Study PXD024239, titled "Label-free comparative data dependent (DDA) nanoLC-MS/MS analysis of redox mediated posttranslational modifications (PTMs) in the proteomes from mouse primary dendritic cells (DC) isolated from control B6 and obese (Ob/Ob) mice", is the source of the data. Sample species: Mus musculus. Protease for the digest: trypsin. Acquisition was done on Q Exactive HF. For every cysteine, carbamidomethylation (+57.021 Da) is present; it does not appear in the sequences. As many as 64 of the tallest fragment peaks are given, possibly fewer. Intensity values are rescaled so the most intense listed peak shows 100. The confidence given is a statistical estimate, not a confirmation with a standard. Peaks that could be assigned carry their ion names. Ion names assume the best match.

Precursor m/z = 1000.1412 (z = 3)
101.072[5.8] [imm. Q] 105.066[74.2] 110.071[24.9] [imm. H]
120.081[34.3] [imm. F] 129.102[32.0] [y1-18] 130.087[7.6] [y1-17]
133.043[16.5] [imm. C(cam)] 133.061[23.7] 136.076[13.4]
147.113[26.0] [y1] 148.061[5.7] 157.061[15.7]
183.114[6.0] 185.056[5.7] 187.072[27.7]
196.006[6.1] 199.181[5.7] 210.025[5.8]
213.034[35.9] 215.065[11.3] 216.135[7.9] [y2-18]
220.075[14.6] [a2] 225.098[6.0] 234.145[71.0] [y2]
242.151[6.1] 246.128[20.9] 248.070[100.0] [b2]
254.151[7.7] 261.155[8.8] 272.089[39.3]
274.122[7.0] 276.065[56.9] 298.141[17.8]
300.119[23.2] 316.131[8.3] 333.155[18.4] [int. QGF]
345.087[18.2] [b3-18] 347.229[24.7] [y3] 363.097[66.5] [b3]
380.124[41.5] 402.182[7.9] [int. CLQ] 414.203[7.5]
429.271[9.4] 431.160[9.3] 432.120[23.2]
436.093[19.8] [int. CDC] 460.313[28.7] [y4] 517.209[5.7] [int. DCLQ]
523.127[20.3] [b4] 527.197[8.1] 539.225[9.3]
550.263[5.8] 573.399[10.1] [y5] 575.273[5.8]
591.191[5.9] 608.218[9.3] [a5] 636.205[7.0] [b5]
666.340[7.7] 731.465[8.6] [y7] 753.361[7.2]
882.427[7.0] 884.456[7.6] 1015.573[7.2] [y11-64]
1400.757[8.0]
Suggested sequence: SCDCLQGFQLTHSLGGGTGSGM(+15.99)GTLLISK (confidence 90%)
PTMs: oxidation on M22
Calculated mass: 2997.3994 Da
Precursor error: +0.8 ppm
Bond coverage: 10 of 28
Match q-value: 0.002
Residues the ladder does not order: S1-C2, Q6-M22, G23-T24